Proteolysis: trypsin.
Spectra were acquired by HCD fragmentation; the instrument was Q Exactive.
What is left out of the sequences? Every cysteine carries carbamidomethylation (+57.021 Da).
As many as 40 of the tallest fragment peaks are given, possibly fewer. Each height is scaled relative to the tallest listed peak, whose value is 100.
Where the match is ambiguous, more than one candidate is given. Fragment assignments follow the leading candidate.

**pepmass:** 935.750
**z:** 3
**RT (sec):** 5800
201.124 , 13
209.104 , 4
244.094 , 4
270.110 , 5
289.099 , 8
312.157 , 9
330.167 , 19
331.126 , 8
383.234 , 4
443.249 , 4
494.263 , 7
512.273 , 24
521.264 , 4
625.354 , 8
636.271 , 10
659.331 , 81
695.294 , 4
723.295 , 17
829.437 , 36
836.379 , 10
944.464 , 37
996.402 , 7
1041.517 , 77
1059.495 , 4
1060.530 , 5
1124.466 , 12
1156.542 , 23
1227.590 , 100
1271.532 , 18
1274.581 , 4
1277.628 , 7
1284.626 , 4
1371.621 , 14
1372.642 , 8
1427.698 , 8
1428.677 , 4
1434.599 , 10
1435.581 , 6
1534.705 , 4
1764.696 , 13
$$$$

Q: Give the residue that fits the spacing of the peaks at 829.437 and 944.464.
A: The two peaks differ by 115.027; this matches aspartate (D), residue mass 115.027.

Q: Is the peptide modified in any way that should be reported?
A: No reportable modification.

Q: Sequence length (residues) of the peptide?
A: Peptide length = 24 residues.

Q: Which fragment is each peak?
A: [(209.10, "b2"), (244.09, "int. QD"), (270.11, "int. PDG"), (289.10, "int. CQ"), (330.17, "y5++"), (331.13, "int. SQD"), (521.26, "y9++"), (636.27, "b11++"), (659.33, "y5"), (695.29, "a7"), (723.30, "b7"), (829.44, "y7"), (836.38, "b8"), (944.46, "y8"), (996.40, "b9"), (1041.52, "y9"), (1124.47, "b10"), (1156.54, "y10"), (1271.53, "b11"), (1371.62, "y12"), (1434.60, "b12"), (1534.71, "y13"), (1764.70, "b15")]

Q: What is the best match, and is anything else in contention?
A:
- AHCGPAELCQFYSQDPDGLPCNLR - very high

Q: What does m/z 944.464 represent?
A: The ion y8 accounts for m/z 944.464: the last 8 residues (DGLPCNLR), charge 1+.